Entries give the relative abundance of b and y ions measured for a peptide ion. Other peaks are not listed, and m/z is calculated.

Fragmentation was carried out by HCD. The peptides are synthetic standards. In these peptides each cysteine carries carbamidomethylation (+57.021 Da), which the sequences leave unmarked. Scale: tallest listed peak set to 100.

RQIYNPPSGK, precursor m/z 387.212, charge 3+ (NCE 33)
	147.11; 25 [y1+]
	194.61; 4 [y4++]
	204.13; 20 [y2+]
	243.14; 21 [y5++]
	285.17; 60 [b2+]
	291.17; 29 [y3+]
	388.22; 71 [y4+]
	398.25; 100 [b3+]
	485.27; 84 [y5+]
	561.31; 47 [b4+]
	599.31; 6 [y6+]
	675.36; 37 [b5+]

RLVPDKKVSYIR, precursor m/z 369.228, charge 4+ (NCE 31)
	175.12; 21 [y1+]
	270.19; 100 [b2+]
	288.20; 25 [y2+]
	369.22; 29 [y9+++]
	369.26; 46 [b3+]
	383.23; 3 [y6++]
	419.27; 3 [b7++]
	447.28; 30 [y7++]
	451.27; 18 [y3+]
	504.80; 23 [y8++]
	538.30; 45 [y4+]
	553.32; 34 [y9++]
	581.34; 7 [b5+]
	637.37; 45 [y5+]
	709.44; 2 [b6+]
	765.46; 29 [y6+]
	893.56; 5 [y7+]
	1008.58; 5 [y8+]

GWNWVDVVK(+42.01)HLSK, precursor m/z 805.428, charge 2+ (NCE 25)
	147.11; 7 [y1+]
	234.14; 17 [y2+]
	244.11; 22 [b2+]
	347.23; 10 [y3+]
	358.15; 36 [b3+]
	484.29; 24 [y4+]
	544.23; 27 [b4+]
	626.86; 20 [y10++]
	643.30; 17 [b5+]
	654.39; 28 [y5+]
	683.88; 77 [y11++]
	732.38; 7 [b12++]
	753.46; 33 [y6+]
	758.33; 7 [b6+]
	776.92; 7 [y12++]
	852.53; 23 [y7+]
	857.39; 9 [b7+]
	956.46; 6 [b8+]
	967.56; 100 [y8+]
	1066.63; 81 [y9+]
	1126.57; 5 [b9+]
	1252.70; 31 [y10+]
	1263.63; 5 [b10+]
	1366.75; 13 [y11+]
	1376.71; 14 [b11+]
	1463.74; 6 [b12+]

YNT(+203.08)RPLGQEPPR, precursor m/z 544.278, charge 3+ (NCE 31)
	175.12; 9 [y1+]
	278.11; 8 [b2+]
	369.22; 100 [y3+]
	447.25; 3 [y8++]
	498.27; 7 [y4+]
	525.30; 2 [y9++]
	677.36; 5 [y10++]
	683.35; 10 [y6+]
	893.48; 32 [y8+]

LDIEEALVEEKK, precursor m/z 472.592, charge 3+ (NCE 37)
	147.11; 22 [y1+]
	229.12; 100 [b2+]
	275.21; 61 [y2+]
	316.68; 5 [y5++]
	342.20; 12 [b3+]
	373.23; 3 [y6++]
	404.25; 30 [y3+]
	408.74; 3 [y7++]
	471.24; 9 [b4+]
	473.27; 1 [y8++]
	533.29; 49 [y4+]
	537.79; 2 [y9++]
	600.29; 4 [b5+]
	632.36; 50 [y5+]
	671.32; 7 [b6+]
	745.45; 21 [y6+]
	816.48; 23 [y7+]
	945.53; 20 [y8+]
	1074.57; 18 [y9+]

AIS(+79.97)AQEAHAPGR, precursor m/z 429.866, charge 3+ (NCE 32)
	175.12; 72 [y1+]
	185.13; 19 [b2+]
	232.14; 4 [y2+]
	269.15; 17 [y5++]
	304.67; 15 [y6++]
	329.19; 100 [y3+]
	369.19; 10 [y7++]
	400.23; 95 [y4+]
	468.74; 13 [y9++]
	528.73; 48 [b10++]
	537.29; 67 [y5+]
	552.24; 3 [y10++]
	608.33; 54 [y6+]
	737.37; 59 [y7+]
	865.43; 7 [y8+]

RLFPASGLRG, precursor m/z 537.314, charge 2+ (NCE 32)
	232.14; 8 [y2+]
	270.19; 14 [b2+]
	329.19; 15 [y7++]
	336.70; 4 [b6++]
	402.25; 5 [y4+]
	402.72; 5 [y8++]
	417.26; 45 [b3+]
	489.28; 6 [y5+]
	499.80; 75 [b9++]
	560.32; 9 [y6+]
	585.35; 32 [b5+]
	657.37; 100 [y7+]
	672.38; 23 [b6+]
	729.40; 82 [b7+]
	804.44; 78 [y8+]
	842.49; 45 [b8+]
	917.52; 78 [y9+]

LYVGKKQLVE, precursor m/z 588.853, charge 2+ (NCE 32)
	148.06; 72 [y1+]
	247.13; 30 [y2+]
	277.15; 100 [b2+]
	360.21; 12 [y3+]
	450.78; 35 [y8++]
	515.33; 11 [b9++]
	532.31; 28 [y9++]
	616.37; 15 [y5+]
	801.48; 45 [y7+]
	817.49; 14 [b7+]
	900.55; 43 [y8+]
	930.58; 20 [b8+]
	1063.61; 9 [y9+]

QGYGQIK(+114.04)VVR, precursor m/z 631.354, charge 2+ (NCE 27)
	175.12; 37 [y1+]
	186.09; 19 [b2+]
	274.19; 29 [y2+]
	349.15; 31 [b3+]
	364.74; 2 [y5++]
	373.26; 43 [y3+]
	406.17; 24 [b4+]
	428.77; 5 [y6++]
	457.28; 19 [y7++]
	534.23; 3 [b5+]
	538.81; 26 [y8++]
	567.32; 9 [y9++]
	615.39; 100 [y4+]
	647.31; 3 [b6+]
	728.48; 72 [y5+]
	856.54; 23 [y6+]
	889.45; 4 [b7+]
	913.56; 69 [y7+]
	988.52; 3 [b8+]
	1076.62; 29 [y8+]
	1087.59; 4 [b9+]
	1133.64; 15 [y9+]

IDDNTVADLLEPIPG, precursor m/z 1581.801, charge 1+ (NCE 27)
	173.09; 28 [y2+]
	383.23; 20 [y4+]
	512.27; 11 [y5+]
	559.24; 12 [b5+]
	658.30; 22 [b6+]
	729.34; 19 [b7+]
	844.37; 72 [b8+]
	924.50; 5 [y9+]
	957.45; 100 [b9+]
	1070.54; 70 [b10+]
	1199.58; 97 [b11+]
	1296.63; 14 [b12+]
	1409.72; 29 [b13+]

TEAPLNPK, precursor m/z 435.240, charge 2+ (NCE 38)
	147.11; 32 [y1+]
	231.10; 100 [b2+]
	244.17; 99 [y2+]
	284.68; 28 [y5++]
	302.13; 4 [b3+]
	358.21; 45 [y3+]
	471.29; 19 [y4+]
	568.35; 64 [y5+]
	639.38; 42 [y6+]

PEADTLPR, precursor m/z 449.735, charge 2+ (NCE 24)
	175.12; 1 [y1+]
	227.10; 45 [b2+]
	272.17; 8 [y2+]
	298.14; 11 [b3+]
	385.26; 4 [y3+]
	413.17; 10 [b4+]
	486.30; 24 [y4+]
	514.21; 1 [b5+]
	601.33; 20 [y5+]
	627.30; 2 [b6+]
	672.37; 100 [y6+]
	801.41; 55 [y7+]